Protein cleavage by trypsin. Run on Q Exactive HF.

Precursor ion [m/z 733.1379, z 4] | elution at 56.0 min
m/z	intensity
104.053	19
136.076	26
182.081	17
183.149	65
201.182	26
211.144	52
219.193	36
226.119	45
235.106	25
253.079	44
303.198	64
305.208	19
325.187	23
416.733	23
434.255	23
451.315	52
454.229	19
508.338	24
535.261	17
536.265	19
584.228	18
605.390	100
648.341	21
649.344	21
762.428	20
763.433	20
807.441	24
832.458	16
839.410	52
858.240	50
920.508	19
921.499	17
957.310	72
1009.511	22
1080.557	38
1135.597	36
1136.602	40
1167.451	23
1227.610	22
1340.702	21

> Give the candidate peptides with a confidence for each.
(+304.21)-EFEEIGAFLPQVEESISDPGK(+304.21) [99%]

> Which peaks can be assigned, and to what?
y(3)++ = 303.20; int(PQV) = 325.19; b(1)+ = 434.26; y(1)+ = 451.32; int(PQVE) = 454.23; y(2)+ = 508.34; y(3)+ = 605.39; y(5)+ = 807.44; b(4)+ = 839.41; b(6)+ = 1009.51; b(7)+ = 1080.56; y(8)+ = 1136.60; b(8)+ = 1227.61; b(9)+ = 1340.70

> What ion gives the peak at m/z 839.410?
m/z 839.410, ion b(4)+, the first 4 residues (EFEE), charge 1+.

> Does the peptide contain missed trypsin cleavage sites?
Zero missed sites.